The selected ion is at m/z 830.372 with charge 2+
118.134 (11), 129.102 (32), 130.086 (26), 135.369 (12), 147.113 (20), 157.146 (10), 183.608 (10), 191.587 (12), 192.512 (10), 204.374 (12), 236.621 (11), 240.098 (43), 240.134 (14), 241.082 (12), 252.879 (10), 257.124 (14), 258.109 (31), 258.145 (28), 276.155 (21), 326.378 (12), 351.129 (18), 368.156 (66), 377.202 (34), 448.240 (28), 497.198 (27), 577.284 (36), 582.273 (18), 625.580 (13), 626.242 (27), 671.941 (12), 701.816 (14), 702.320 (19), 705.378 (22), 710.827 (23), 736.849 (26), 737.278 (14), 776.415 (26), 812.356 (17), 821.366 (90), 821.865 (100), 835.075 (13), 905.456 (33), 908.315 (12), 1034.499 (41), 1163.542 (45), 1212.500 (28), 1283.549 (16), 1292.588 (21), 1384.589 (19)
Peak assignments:
147.113 → y1 +K
276.155 → y2 +E
377.202 → y3 +T
448.240 → y4 +A
577.284 → y5 +E
705.378 → y6 +K
776.415 → y7 +A
905.456 → y8 +E
1034.499 → y9 +E
1163.542 → y10 +E
582.273 → y10++
1292.588 → y11 +E
710.827 → y12++ +Q
240.098 → b2 +(-17.03)-QQ
368.156 → b3 +Q
497.198 → b4 +E
626.242 → b5 +E
1212.500 → b10
1283.549 → b11 +A
1384.589 → b12 +T
129.102 → y1-H2O
130.086 → y1-NH3
258.145 → y2-H2O
701.816 → y12-H2O++
351.129 → b3-NH3
737.278 → b6-H2O
821.366 → parent-H2O++
821.865 → parent-NH3++
257.124 → internal-QQ
258.109 → internal-QE
702.320 → y12-H2O++ isotope
Top candidate: (-17.03)-QQQEEEEAKEATEK, confident, 99%
Formula: C67H106N18O31
Calculated monoisotopic mass: 1658.7271 Da
Explained intensity: 81%
Bonds covered: 12 of 13
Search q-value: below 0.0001
From protein: JNK-interacting protein 3 (syd, Q9GQF1)
Position in protein: 825-838
Residues whose order the peaks leave open: Q1-Q2

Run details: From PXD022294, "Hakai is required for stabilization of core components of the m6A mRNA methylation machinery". The sample was prepared from Drosophila melanogaster. Sample details: strain: S2R+; material: cells; genotype: control knockdown (lacZ dsRNA). The protease used was trypsin. The instrument was Q Exactive Plus, and the fragmentation method was HCD.